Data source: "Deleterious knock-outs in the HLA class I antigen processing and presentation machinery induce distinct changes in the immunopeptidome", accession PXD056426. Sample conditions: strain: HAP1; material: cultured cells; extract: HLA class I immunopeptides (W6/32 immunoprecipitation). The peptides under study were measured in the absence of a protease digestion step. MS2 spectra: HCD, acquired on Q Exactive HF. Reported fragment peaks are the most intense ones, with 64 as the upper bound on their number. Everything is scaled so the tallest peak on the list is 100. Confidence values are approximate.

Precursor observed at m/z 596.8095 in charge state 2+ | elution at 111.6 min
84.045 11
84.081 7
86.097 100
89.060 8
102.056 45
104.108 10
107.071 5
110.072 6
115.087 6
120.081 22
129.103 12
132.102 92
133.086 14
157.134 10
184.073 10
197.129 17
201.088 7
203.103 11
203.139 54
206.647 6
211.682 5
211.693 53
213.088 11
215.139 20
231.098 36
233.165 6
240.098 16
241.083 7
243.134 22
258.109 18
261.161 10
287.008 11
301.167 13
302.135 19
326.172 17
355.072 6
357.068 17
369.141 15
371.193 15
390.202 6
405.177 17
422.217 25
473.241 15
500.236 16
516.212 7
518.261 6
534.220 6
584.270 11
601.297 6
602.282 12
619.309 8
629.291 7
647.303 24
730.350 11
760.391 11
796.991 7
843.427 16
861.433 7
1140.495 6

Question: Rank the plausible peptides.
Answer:
- IEQEFLTEAL | 99%

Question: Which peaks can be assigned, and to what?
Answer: 84.045: imm(E-18), 86.097: imm(L/I), 102.056: imm(E), 120.081: imm(F), 132.102: y_1, 201.088: int(EA), 203.103: int(TE-28), 203.139: y_2, 213.088: int(TE-18), 215.139: a_2, 231.098: int(TE), 233.165: int(FL-28), 240.098: int(EQ-18), 243.134: b_2, 258.109: int(EQ), 261.161: int(FL), 302.135: int(TEA), 371.193: b_3, 390.202: int(EFL), 405.177: int(QEF), 500.236: b_4, 518.261: int(QEFL), 534.220: int(EQEF), 619.309: a_5, 629.291: b_5-18, 647.303: b_5, 760.391: b_6, 843.427: b_7-18, 861.433: b_7

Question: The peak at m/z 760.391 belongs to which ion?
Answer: The annotation at m/z 760.391 is b_6, which stands for the first 6 residues (IEQEFL), charge 1+.

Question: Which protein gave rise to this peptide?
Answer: Ribonucleoside-diphosphate reductase subunit M2 B (RRM2B, Q7LG56), residues 261 to 270; number of other genes with the same peptide: 1.

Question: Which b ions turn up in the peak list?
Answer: b2, b3, b4, b5, b6 and b7.

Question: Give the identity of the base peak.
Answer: The ion at m/z 86.097 is imm(L/I), corresponding to the immonium ion of leucine or isoleucine.